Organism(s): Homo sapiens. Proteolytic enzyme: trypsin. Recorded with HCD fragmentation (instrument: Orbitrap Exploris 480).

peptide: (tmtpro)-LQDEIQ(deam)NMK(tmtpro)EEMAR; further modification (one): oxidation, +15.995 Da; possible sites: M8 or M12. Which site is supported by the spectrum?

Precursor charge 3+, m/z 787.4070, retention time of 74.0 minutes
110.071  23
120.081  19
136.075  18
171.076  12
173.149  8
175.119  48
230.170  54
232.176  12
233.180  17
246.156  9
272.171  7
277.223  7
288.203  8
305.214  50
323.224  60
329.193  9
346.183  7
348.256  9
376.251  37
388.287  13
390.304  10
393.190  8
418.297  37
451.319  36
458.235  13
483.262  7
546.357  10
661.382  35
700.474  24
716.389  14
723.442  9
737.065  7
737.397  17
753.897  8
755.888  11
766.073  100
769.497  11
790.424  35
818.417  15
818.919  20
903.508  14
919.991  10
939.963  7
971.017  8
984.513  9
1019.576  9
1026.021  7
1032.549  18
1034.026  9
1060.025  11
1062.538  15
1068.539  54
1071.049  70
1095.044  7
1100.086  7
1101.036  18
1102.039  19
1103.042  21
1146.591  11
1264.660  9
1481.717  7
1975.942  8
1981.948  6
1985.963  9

For y3 at 393.190, b10 2+ at 919.991 and b11 2+ at 984.513, M12 gives a match and placement on M8 gives none. Assigned site M12: (tmtpro)-LQDEIQ(deam)NMK(tmtpro)EEM(ox)AR.

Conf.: 0.95
Alternative assignments: (tmtpro)-LQDEIQN(deam)MK(tmtpro)EEM(ox)AR (0.05)
Labelled peaks (top candidate): 175.119 -> y1; 246.156 -> y2; 305.214 -> whole tag; 329.193 -> y3-CH4SO; 390.304 -> a1; 393.190 -> y3; 418.297 -> b1; 458.235 -> y4-CH4SO; 546.357 -> b2; 661.382 -> b3; 766.073 -> prec-CH4SO 3+; 790.424 -> b4; 903.508 -> b5; 919.991 -> b10 2+; 984.513 -> b11 2+; 1019.576 -> y6-CH4SO; 1032.549 -> b6; 1146.591 -> b7; 1264.660 -> y8-CH4SO